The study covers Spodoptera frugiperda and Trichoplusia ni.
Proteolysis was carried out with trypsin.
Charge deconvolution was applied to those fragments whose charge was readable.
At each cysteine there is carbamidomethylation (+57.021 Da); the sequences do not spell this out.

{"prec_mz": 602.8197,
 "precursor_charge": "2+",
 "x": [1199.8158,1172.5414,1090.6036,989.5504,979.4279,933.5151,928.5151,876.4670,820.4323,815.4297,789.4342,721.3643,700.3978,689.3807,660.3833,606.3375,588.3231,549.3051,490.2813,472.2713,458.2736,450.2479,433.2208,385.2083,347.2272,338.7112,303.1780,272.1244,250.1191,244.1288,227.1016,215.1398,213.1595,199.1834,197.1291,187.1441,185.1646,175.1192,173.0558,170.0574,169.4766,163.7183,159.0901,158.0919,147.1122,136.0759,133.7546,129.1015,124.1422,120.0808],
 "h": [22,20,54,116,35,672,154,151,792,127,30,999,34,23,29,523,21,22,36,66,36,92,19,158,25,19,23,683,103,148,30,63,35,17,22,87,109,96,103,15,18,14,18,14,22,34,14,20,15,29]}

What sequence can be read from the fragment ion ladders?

Converting the precursor at m/z 602.8197 (2+) to neutral mass gives 1203.625 Da.

y fragments, read from the C-terminus, starting with one water and one proton (19.018):
y1 175.1192: +156.1014 = R
y2 303.1780: +128.0588 = Q
y3 450.2479: +147.0699 = F
y? 606.3375: +156.0896 = a gap that fits R, or G + V (order open)
y? 721.3643: +115.0268 = D
y? 820.4323: +99.0680 = V
y? 933.5151: +113.0828 = L/I
Spacing between the final y ion and MH+: 271.12 = a gap that fits D + R (order open)

b ladder, starting at 1.007 for a proton, read from the N-terminus:
b2 173.0558: +172.0485 = a gap that fits D + G (order open)
b3 272.1244: +99.0686 = V
b4 385.2083: +113.0839 = L/I

That gives [gap 172.0485]VLVD[gap 156.0896]FQR; these steps do not settle the rest. Mass does not tell L from I, so L stands for either.

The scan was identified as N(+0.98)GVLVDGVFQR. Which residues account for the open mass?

- N(+0.98)G: calculated 172.048, observed 172.0485
- GV: calculated 156.090, observed 156.0896
Calculated mass 1203.625 Da; observed 1203.625 Da.

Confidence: near certain
Fragment matches: F immonium = 120.08; y1-NH3 = 158.09; b2 = 173.06; y1 = 175.12; int VL-CO = 185.16; int VL = 213.16; a3 = 244.13; b3 = 272.12; y2 = 303.18; b4 = 385.21; y3-NH3 = 433.22; y3 = 450.25; y5 = 606.34; y6 = 721.36; y7 = 820.43; y8 = 933.52